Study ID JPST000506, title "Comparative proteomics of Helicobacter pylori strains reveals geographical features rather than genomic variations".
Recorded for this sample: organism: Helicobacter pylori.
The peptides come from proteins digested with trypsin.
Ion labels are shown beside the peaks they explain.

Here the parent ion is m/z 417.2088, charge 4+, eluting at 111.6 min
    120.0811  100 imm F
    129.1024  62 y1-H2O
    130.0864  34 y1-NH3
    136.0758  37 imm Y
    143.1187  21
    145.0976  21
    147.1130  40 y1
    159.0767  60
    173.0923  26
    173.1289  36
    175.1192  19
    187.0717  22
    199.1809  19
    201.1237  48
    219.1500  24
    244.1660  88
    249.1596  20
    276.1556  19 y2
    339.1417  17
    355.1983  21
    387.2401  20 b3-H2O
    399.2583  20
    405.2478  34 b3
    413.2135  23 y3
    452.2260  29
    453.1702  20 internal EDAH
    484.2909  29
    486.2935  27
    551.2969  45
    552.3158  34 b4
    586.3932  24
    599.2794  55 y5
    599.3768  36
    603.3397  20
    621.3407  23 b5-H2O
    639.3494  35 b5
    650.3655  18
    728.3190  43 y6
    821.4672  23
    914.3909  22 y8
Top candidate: KYLFSLDAEDAHEK
Probability: 65%
Not ruled out: KYLFSIDAEDAHEK 35%
I/L variants: identical fragment masses.
Neutral mass: 1664.806 Da